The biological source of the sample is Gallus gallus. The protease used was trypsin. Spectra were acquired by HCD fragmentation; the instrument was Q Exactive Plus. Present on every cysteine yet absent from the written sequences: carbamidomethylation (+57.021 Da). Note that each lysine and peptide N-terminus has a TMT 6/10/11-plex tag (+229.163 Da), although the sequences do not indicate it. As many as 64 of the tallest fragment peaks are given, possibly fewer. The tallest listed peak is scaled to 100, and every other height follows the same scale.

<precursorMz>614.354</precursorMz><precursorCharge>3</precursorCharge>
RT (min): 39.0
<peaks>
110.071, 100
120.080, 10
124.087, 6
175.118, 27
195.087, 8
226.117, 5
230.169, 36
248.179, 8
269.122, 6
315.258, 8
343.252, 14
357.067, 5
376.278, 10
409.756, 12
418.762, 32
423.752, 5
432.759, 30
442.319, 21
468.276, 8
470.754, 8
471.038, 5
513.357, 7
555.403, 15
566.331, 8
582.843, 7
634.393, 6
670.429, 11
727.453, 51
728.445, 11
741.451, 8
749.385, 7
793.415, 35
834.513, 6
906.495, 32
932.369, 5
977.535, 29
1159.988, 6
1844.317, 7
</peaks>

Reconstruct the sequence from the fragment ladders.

A precursor at m/z 614.354 with charge 3+ means a neutral mass of 1840.040 Da.

Beginning at water plus a proton (19.018), read the y ions from the C-terminus:
y1 175.118: +156.100 = R
y(n) 793.415: +618.297 = unidentified residues
y(n) 906.495: +113.080 = L/I
y(n) 977.535: +71.040 = A
Delta mass, final y ion to intact peptide (MH+): 863.51 = unidentified residues

The b series is read from the N-terminus and starts from a proton (1.007):
b1 343.252: +342.245 = L/I with the terminal +229.16
b2 442.319: +99.067 = V
b3 555.403: +113.084 = L/I
b4 670.429: +115.026 = tentatively D
b5 727.453: +57.024 = G

Joining the ladders at b 727.453 and y 977.535: 137.07 = H

Partial sequence: LVL<gap 115.026>GHAL<gap 618.297>R. L = Leu or Ile.

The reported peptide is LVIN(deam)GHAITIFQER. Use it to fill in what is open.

N(deam) accounts for the 115.026 gap (calc. 115.027).
TIFQE accounts for the 618.297 gap (calc. 618.301).
Whole peptide: calculated 1840.041 Da, measured 1840.040.

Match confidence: almost certain
Fragment annotation:
110.071,Imm-H
727.453,b5
230.169,tag ion
793.415,y6
906.495,y7
432.759,b6++
977.535,y8
175.118,y1
442.319,b2
555.403,b3
343.252,b1
670.429,b4
120.080,Imm-F
315.258,a1
468.276,b7++
195.087,internal-GH
566.331,b9-H2O++
423.752,b6-H2O++